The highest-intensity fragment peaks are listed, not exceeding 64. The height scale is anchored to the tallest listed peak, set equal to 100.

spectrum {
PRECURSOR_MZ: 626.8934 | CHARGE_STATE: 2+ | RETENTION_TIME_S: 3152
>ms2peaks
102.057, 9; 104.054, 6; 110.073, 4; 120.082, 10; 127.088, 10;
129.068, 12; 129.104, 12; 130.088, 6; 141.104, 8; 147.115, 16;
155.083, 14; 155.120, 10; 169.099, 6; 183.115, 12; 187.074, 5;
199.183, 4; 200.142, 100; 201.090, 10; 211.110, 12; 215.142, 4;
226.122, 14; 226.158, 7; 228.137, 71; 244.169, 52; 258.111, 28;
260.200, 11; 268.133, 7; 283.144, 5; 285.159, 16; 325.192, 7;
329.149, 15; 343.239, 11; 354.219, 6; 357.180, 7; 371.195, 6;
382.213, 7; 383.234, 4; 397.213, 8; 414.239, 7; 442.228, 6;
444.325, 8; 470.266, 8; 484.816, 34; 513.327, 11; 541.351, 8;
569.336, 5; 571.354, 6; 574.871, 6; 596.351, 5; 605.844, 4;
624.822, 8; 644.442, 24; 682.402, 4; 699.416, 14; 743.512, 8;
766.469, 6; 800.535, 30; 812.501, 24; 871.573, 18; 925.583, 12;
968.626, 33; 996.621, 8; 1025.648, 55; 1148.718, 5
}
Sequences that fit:
1. NLGPAGVTVAIIK: confident
Modifications: none
Formula: C57H101N15O16
Theoretical neutral mass: 1251.7551 Da
Error: +13.7 ppm
Intensity explained: 60%
Order not fixed by the main ion series: N1-L2, T8-V9, A10-I11
Peaks accounted for: internal GP-CO = 127.09, y1-H2O = 129.10, y1-NH3 = 130.09, internal PA-CO = 141.10, y1 = 147.12, internal GP = 155.08, internal PA = 169.10, a2 = 200.14, b2-NH3 = 211.11, internal GPA = 226.12, b2 = 228.14, y2 = 260.20, b3-NH3 = 268.13, internal GPAG = 283.14, b3 = 285.16, internal PAGV = 325.19, a4 = 354.22, b4 = 382.21, y4 = 444.33, y10++ = 484.82, y11++ = 513.33, y6 = 644.44, y7 = 743.51, y8 = 800.54, y9 = 871.57, y10 = 968.63, y11 = 1025.65
Further peaks fit a co-eluting peptide: AGEALLQEVVPK/2 at m/z 627.37, with b2 = 129.07, y2 = 244.17, b3 = 258.11, b4 = 329.15, y3 = 343.24, y5 = 571.35, y6 = 699.42, y7 = 812.50, y8 = 925.58, y9 = 996.62

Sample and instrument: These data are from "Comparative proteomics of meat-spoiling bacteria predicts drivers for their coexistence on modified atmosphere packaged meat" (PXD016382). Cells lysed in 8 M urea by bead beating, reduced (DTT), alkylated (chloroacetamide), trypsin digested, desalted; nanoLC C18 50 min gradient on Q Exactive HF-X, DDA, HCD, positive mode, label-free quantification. The sample: material: bacterial cells; medium: meat simulation medium; time: exponential growth phase. The peptides come from proteins digested with trypsin. The fragmentation method was HCD, and the measurements were made on Q Exactive HF-X.